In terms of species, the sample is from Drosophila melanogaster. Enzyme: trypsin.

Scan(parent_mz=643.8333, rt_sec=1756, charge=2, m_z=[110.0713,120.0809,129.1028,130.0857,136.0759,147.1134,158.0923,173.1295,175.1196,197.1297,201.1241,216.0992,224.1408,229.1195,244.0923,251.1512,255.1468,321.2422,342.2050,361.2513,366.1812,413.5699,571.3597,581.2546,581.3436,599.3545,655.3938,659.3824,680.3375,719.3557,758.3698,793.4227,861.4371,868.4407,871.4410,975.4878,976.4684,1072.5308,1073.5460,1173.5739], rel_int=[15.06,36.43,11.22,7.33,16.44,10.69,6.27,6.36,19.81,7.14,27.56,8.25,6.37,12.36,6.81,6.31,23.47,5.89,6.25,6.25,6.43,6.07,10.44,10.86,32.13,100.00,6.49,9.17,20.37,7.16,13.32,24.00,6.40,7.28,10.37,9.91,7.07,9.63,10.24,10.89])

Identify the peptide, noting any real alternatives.
ISTNLDPEIER (prob. 99%)

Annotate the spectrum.
158.0923 [y1-NH3]; 173.1295 [a2]; 175.1196 [y1]; 201.1241 [b2]; 758.3698 [y6]; 1173.5739 [y10]

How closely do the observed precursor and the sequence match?
Expected m/z 643.8330; deviation +0.5 ppm.